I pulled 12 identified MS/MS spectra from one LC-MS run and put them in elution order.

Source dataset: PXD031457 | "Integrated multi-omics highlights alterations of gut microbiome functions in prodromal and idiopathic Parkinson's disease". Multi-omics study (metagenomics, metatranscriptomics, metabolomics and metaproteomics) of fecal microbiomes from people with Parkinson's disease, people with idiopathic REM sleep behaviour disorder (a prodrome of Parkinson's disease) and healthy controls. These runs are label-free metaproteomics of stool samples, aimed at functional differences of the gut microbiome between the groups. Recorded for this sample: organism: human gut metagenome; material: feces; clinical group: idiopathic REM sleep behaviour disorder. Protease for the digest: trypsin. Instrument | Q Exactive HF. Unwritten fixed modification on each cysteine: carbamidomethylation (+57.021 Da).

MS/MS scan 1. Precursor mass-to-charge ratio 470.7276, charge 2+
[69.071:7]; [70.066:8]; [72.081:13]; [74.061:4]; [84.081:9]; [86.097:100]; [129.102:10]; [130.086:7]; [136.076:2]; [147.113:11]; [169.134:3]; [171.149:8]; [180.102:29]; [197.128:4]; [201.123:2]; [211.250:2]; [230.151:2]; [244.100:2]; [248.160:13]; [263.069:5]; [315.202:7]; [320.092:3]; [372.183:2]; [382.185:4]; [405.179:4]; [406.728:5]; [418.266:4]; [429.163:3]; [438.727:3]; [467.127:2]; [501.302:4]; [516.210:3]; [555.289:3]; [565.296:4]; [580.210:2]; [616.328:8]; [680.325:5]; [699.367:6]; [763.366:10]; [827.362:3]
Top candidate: IM[+15.9949]DM[+15.9949]GITK
Confidence: firm, 99%
Other possibilities: none found
Share of listed intensity explained: 68%; Bond coverage: 7 of 7; Order taken from the database: none
Assigned peaks:
- 74.061: immonium T
- 84.081: immonium K-NH3
- 86.097: immonium L/I
- 129.102: y1-H2O
- 130.086: y1-NH3
- 147.113: y1
- 197.128: b2-CH4SO
- 201.123: y4-NH3++
- 230.151: y2-H2O
- 248.160: y2
- 263.069: int M[+15.9949]D
- 320.092: int DM[+15.9949]G
- 405.179: y7-H2O++
- 418.266: y4
- 438.727: precursor-CH4SO++
- 467.127: int M[+15.9949]DM[+15.9949]G
- 501.302: y5-CH4SO
- 516.210: b5-CH4SO
- 565.296: y5
- 580.210: b5
- 616.328: y6-CH4SO
- 680.325: y6
- 763.366: y7-CH4SO
- 827.362: y7

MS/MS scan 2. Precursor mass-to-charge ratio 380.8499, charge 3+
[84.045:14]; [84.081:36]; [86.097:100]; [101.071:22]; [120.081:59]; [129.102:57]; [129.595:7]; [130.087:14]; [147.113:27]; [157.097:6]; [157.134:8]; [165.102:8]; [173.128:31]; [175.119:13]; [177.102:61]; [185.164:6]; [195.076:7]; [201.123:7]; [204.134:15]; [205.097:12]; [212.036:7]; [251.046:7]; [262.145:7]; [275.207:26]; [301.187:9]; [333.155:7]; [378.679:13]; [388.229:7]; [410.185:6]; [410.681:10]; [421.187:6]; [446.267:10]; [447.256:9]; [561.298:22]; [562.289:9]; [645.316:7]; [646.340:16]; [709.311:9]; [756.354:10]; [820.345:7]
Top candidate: VGFQM[+15.9949]DGDKK
Confidence: firm, 99%
Other possibilities: none found
Share of listed intensity explained: 45%; Bond coverage: 5 of 9; Order taken from the database: V1-G2, F3-Q4, M5-D6, G7-D8
Assigned peaks:
- 84.045: immonium Q-NH3
- 84.081: immonium K-NH3
- 101.071: immonium Q
- 120.081: immonium F
- 129.102: a2
- 129.595: y2-NH3++
- 130.087: y1-NH3
- 147.113: y1
- 157.097: b2
- 275.207: y2
- 333.155: int GFQ
- 410.185: y7-H2O++
- 410.681: y7-NH3++
- 447.256: y4
- 645.316: y6-CH4SO
- 709.311: y6
- 820.345: y7-NH3

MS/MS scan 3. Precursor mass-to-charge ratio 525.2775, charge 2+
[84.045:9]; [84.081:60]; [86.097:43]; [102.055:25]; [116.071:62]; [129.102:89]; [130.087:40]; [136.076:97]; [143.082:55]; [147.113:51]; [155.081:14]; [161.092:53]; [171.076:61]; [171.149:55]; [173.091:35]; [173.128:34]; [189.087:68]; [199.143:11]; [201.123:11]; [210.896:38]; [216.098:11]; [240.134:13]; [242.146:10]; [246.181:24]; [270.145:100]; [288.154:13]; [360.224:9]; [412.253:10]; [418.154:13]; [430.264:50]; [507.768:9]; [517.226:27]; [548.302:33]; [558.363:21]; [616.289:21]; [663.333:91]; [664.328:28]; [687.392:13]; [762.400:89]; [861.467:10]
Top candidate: STVVDSTNVK
Confidence: firm, 99%
Other possibilities: none found
Share of listed intensity explained: 61%; Bond coverage: 7 of 9; Order taken from the database: S1-T2, S6-T7
Assigned peaks:
- 84.081: immonium K-NH3
- 129.102: y1-H2O
- 130.087: y1-NH3
- 147.113: y1
- 161.092: a2
- 171.076: b2-H2O
- 171.149: int VV-CO
- 173.128: int TV-CO
- 189.087: b2
- 199.143: int VV
- 201.123: int TV
- 216.098: int TN
- 246.181: y2
- 270.145: b3-H2O
- 288.154: b3
- 360.224: y3
- 548.302: y5
- 663.333: y6
- 762.400: y7
- 861.467: y8

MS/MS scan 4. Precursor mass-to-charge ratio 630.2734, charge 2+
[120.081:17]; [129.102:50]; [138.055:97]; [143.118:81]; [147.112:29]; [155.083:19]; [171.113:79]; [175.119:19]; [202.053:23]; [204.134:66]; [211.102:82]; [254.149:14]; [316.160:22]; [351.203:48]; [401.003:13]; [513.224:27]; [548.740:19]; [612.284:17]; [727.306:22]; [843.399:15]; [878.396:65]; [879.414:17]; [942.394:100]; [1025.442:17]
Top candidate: VAM[+15.9949]GGTDNM[+15.9949]FGK
Confidence: firm, 99%
Other possibilities: none found
Share of listed intensity explained: 63%; Bond coverage: 7 of 11; Order taken from the database: V1-A2, G4-T6, N8-M9
Assigned peaks:
- 120.081: immonium F
- 129.102: y1-H2O
- 143.118: a2
- 147.112: y1
- 171.113: b2
- 204.134: y2
- 254.149: b3-CH4SO
- 351.203: y3
- 612.284: y5
- 727.306: y6
- 878.396: y9-CH4SO
- 942.394: y9
- 1025.442: y10-CH4SO

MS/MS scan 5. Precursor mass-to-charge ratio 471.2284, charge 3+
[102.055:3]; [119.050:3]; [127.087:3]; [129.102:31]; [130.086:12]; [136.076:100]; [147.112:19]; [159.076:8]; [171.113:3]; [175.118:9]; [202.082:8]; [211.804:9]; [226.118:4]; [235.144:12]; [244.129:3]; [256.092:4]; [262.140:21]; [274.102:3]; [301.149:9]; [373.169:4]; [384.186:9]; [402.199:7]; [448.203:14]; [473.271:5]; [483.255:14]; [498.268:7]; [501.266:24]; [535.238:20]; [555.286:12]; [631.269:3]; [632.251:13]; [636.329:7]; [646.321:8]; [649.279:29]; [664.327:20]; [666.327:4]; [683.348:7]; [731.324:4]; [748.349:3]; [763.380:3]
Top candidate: KGDTVYVNSGEDK
Confidence: firm, 99%
Other possibilities: none found
Share of listed intensity explained: 81%; Bond coverage: 9 of 12; Order taken from the database: K1-D3, G10-E11
Assigned peaks:
- 102.055: immonium E
- 129.102: y1-H2O
- 130.086: y1-NH3
- 136.076: immonium Y
- 147.112: y1
- 202.082: int NS
- 244.129: y2-H2O
- 256.092: int GDT-H2O
- 262.140: y2
- 274.102: int GDT
- 301.149: b3
- 373.169: y3-H2O
- 384.186: b4-H2O
- 402.199: b4
- 448.203: y4
- 473.271: a5
- 483.255: b5-H2O
- 501.266: b5
- 535.238: y5
- 631.269: y6-H2O
- 632.251: y6-NH3
- 646.321: b6-H2O
- 649.279: y6
- 664.327: b6
- 731.324: y7-NH3
- 748.349: y7

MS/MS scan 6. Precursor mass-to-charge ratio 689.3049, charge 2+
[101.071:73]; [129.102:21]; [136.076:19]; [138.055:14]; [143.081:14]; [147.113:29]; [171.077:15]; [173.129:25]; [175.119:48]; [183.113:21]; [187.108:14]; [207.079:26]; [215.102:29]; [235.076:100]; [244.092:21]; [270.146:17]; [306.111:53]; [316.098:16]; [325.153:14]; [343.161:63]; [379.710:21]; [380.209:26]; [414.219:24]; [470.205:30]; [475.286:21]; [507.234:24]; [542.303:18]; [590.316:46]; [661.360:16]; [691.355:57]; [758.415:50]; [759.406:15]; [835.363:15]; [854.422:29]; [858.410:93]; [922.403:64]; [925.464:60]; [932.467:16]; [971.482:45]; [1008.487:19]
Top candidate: M[+15.9949]SAM[+15.9949]AYTDSQLK
Confidence: firm, 99%
Other possibilities: none found
Share of listed intensity explained: 42%; Bond coverage: 8 of 11; Order taken from the database: M1-S2, S9-L11
Assigned peaks:
- 101.071: immonium Q
- 129.102: y1-H2O
- 136.076: immonium Y
- 147.113: y1
- 171.077: b2-CH4SO
- 207.079: a2
- 235.076: b2
- 306.111: b3
- 475.286: y4
- 590.316: y5
- 691.355: y6
- 854.422: y7
- 925.464: y8

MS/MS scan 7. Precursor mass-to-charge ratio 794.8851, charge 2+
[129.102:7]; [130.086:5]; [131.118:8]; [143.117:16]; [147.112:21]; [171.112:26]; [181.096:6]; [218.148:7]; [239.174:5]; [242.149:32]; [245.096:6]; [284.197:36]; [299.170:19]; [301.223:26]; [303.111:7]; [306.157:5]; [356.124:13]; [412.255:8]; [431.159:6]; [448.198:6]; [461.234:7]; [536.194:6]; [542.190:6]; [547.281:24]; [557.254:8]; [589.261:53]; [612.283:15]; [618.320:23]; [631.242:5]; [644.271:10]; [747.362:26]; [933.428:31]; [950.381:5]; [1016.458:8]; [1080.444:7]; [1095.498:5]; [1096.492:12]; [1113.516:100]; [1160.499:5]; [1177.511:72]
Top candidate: LGIQPM[+15.9949]GEEASNQAK
Confidence: firm, 99%
Other possibilities: none found
Share of listed intensity explained: 78%; Bond coverage: 9 of 14; Order taken from the database: L1-G2, P5-M6, G7-E8, S11-Q13
Assigned peaks:
- 129.102: y1-H2O
- 130.086: y1-NH3
- 143.117: a2
- 147.112: y1
- 171.112: b2
- 218.148: y2
- 242.149: int IQ
- 245.096: int PM[+15.9949]
- 284.197: b3
- 299.170: int GIQ
- 412.255: b4
- 431.159: int PM[+15.9949]GE
- 547.281: y5
- 589.261: y11++
- 618.320: y6
- 631.242: int PM[+15.9949]GEEA
- 747.362: y7
- 933.428: y9
- 1016.458: y10-CH4SO
- 1113.516: y11-CH4SO
- 1160.499: y11-NH3
- 1177.511: y11

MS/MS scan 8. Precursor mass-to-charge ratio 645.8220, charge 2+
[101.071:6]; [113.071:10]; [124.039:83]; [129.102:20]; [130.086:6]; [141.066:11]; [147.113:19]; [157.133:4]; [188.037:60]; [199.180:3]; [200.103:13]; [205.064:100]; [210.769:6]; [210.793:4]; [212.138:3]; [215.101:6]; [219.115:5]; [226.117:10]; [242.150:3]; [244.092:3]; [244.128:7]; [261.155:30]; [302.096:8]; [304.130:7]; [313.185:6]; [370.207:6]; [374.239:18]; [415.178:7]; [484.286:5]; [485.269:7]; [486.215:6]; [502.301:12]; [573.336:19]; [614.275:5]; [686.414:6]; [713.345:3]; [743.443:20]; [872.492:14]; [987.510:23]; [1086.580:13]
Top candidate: GM[+15.9949]VDEGLAQINK
Confidence: firm, 99%
Other possibilities: none found
Share of listed intensity explained: 64%; Bond coverage: 10 of 11; Order taken from the database: G1-M2
Assigned peaks:
- 101.071: immonium Q
- 129.102: y1-H2O
- 130.086: y1-NH3
- 141.066: b2-CH4SO
- 147.113: y1
- 200.103: int AQ
- 205.064: b2
- 215.101: int VD
- 242.150: int QI
- 244.128: y2-NH3
- 261.155: y2
- 302.096: int DEG
- 304.130: b3
- 313.185: int LAQ
- 370.207: int GLAQ
- 374.239: y3
- 484.286: y4-H2O
- 485.269: y4-NH3
- 502.301: y4
- 573.336: y5
- 686.414: y6
- 743.443: y7
- 872.492: y8
- 987.510: y9
- 1086.580: y10

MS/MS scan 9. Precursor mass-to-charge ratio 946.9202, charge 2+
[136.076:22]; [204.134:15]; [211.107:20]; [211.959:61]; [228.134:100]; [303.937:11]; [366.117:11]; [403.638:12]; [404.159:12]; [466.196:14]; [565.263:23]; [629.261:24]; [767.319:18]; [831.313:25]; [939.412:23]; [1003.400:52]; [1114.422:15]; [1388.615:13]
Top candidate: VQYNGSLQTASDYM[+15.9949]DGK
Confidence: good, 90%
Other possibilities: none found
Share of listed intensity explained: 73%; Bond coverage: 7 of 16; Order taken from the database: V1-Q2, Y3-N4, G5-Q8, T9-A10, S11-D12, M14-D15, G16-K17
Assigned peaks:
- 136.076: immonium Y
- 204.134: y2
- 211.107: b2-NH3
- 228.134: b2
- 466.196: y4
- 565.263: y5-CH4SO
- 629.261: y5
- 767.319: y7-CH4SO
- 831.313: y7
- 1003.400: y9
- 1114.422: y10-NH3
- 1388.615: y13

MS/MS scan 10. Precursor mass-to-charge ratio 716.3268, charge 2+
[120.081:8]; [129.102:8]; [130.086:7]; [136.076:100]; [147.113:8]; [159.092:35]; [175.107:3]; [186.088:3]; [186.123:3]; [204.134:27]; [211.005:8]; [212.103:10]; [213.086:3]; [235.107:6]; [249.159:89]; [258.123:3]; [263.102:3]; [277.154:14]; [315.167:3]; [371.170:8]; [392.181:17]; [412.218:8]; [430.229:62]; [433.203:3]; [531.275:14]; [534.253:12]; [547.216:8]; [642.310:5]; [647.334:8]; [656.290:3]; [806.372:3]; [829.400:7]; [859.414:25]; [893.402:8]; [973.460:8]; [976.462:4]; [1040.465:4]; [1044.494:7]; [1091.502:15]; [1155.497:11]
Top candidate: YIDFSM[+15.9949]QTPEGK
Confidence: firm, 99%
Other possibilities: none found
Share of listed intensity explained: 74%; Bond coverage: 8 of 11; Order taken from the database: Y1-I2, M6-Q7, P9-E10
Assigned peaks:
- 120.081: immonium F
- 129.102: y1-H2O
- 130.086: y1-NH3
- 136.076: immonium Y
- 147.113: y1
- 186.123: y2-H2O
- 204.134: y2
- 235.107: int FS
- 249.159: a2
- 263.102: int DF
- 277.154: b2
- 315.167: y3-H2O
- 392.181: b3
- 412.218: y4-H2O
- 430.229: y4
- 531.275: y5
- 642.310: y6-NH3
- 806.372: y7
- 829.400: y8-CH4SO
- 893.402: y8
- 1040.465: y9
- 1091.502: y10-CH4SO
- 1155.497: y10

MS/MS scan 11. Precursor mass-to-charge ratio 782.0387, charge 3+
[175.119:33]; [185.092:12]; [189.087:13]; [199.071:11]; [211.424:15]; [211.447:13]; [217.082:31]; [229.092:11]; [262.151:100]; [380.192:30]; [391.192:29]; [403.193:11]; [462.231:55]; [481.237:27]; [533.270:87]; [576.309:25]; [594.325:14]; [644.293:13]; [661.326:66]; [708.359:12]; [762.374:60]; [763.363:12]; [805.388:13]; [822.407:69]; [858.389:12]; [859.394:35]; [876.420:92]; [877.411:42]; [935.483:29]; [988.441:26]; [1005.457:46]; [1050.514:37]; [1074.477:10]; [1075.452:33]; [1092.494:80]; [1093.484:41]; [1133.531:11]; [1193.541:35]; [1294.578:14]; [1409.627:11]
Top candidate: LEHTINNLDNVSENTTSAESR
Confidence: firm, 99%
Other possibilities: none found
Share of listed intensity explained: 39%; Bond coverage: 11 of 20; Order taken from the database: L1-H3, N10-S17
Assigned peaks:
- 175.119: y1
- 262.151: y2
- 380.192: b3
- 391.192: y3
- 403.193: b7-NH3++
- 462.231: y4
- 481.237: b4
- 576.309: b5-H2O
- 594.325: b5
- 708.359: b6
- 805.388: b7-NH3
- 822.407: b7
- 935.483: b8
- 1050.514: b9
- 1294.578: y12
- 1409.627: y13

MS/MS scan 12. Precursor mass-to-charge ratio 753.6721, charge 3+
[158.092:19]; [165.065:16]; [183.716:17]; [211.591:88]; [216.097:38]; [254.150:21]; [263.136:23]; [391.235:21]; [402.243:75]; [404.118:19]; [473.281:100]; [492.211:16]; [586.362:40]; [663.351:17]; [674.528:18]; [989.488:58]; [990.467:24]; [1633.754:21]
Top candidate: SQFEASGDFDSVDCQIAGLGR
Confidence: good, 90%
Other possibilities: none found
Share of listed intensity explained: 55%; Bond coverage: 6 of 20; Order taken from the database: S1-Q2, F3-E4, A5-V12, D13-Q15, G18-R21
Assigned peaks:
- 158.092: y1-NH3
- 216.097: b2
- 402.243: y4
- 473.281: y5
- 492.211: b4
- 586.362: y6
- 989.488: y9